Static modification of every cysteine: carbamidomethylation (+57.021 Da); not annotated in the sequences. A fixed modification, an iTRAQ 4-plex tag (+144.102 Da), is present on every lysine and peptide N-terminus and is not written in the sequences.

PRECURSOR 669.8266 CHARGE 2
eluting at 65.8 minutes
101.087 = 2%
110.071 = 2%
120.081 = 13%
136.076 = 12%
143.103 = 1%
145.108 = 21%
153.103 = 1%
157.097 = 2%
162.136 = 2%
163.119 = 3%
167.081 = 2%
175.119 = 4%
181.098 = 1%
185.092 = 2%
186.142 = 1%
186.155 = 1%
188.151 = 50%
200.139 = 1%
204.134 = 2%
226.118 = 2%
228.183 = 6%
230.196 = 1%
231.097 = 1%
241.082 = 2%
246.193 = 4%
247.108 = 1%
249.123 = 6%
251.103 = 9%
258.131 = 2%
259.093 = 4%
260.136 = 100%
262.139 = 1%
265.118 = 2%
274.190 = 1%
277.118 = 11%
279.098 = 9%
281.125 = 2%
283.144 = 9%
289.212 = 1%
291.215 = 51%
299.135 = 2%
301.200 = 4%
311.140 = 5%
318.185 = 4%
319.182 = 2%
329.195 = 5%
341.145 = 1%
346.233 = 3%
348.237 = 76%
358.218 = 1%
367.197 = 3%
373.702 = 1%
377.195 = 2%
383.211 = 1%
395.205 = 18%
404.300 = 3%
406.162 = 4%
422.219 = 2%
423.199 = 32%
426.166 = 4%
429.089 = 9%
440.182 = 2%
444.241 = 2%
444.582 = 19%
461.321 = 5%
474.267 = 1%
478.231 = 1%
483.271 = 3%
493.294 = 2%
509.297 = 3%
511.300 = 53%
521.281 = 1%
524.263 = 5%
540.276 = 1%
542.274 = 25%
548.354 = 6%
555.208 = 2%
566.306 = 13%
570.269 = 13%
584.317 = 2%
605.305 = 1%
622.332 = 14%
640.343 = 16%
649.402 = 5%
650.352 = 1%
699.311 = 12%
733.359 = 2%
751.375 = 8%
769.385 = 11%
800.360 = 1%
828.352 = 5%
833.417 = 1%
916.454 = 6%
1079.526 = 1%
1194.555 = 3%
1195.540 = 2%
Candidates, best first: {"DYFEEYGK": "very high"}
Chemical formula: C57[13C]6H87N11[15N]2O19
Calculated monoisotopic mass: 1337.6383 Da
Precursor error: +0.2 ppm
Intensity explained: 69%
Backbone bonds with an ion: 7 of 7
From protein: Heterogeneous nuclear ribonucleoproteins A2/B1 (HNRNPA2B1, P22626)
Taxon: Homo sapiens
Observed mass: 1337.639 Da
Stretches of unproven order: none
What each peak is:
y1 +K 291.22
y2 +G 348.24
y3 +Y 511.30
y4 +E 640.34
y5 +E 769.39
y6 +F 916.45
y7 +Y 1079.53
b1 +D 260.14
b2 +Y 423.20
b3 +F 570.27
b4 +E 699.31
b5 +E 828.35
y1-NH3 274.19
y3-H2O 493.29
y4-H2O 622.33
y5-H2O 751.38
a2 395.21
a3 542.27
a5 800.36
internal-EE-CO 231.10
internal-EE-H2O 241.08
internal-FE-CO 249.12
internal-EE 259.09
internal-FE 277.12
internal-YF-CO 283.14
internal-YF 311.14
internal-FEE 406.16
internal-YFE 440.18
F immonium 120.08
Y immonium 136.08
intact tag 145.11

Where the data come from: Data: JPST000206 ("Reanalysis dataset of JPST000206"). Source species: Homo sapiens. Conditions of this sample: strain: HCT116; material: cells; extract: IMAC phosphopeptide enrichment; itraq mix: metastatic clone (116, 117) and non-metastatic parent clone (114, 115). The digesting enzyme was trypsin. Which instrument? LTQ Orbitrap Velos.